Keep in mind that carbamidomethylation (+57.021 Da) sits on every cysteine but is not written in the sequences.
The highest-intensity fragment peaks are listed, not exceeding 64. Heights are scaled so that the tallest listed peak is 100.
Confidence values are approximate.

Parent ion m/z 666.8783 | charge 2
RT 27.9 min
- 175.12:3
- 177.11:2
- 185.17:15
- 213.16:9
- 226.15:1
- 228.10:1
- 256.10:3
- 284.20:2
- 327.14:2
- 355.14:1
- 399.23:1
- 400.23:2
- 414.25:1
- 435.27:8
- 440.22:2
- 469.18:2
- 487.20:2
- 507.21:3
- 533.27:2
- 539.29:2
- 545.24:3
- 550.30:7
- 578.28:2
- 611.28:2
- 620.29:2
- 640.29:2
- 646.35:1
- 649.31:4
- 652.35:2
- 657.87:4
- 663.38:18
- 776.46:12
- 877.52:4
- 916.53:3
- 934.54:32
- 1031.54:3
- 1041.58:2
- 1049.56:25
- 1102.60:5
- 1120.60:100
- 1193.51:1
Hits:
- VIADGTLLDFLR	0.99
Monoisotopic mass: 1331.7449 Da
Error: -2.1 ppm
Matched intensity: 86%
Cleavages seen: 9 of 11
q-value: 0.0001
Stretches of unproven order: V1-I2, F10-L11
Ion assignments: 1120.60: y10, 934.54: y8, 1049.56: y9, 663.38: y5, 185.17: a2, 776.46: y6, 213.16: b2, 435.27: y3, 550.30: y4, 1102.60: y10-H2O, 657.87: prec-H2O^2, 877.52: y7, 175.12: y1, 916.53: y8-H2O, 1031.54: y9-H2O, 539.29: b6-H2O, 284.20: b3, 533.27: y4-NH3, 399.23: b4, 646.35: y5-NH3

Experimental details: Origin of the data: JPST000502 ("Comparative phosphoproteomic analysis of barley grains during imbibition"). Experimental condition: organism: Hordeum vulgare; strain: Golden Promise; material: embryo; extract: phosphopeptide enrichment (HAMMOC, titania). Cleaved with trypsin. Instrument: TripleTOF 5600.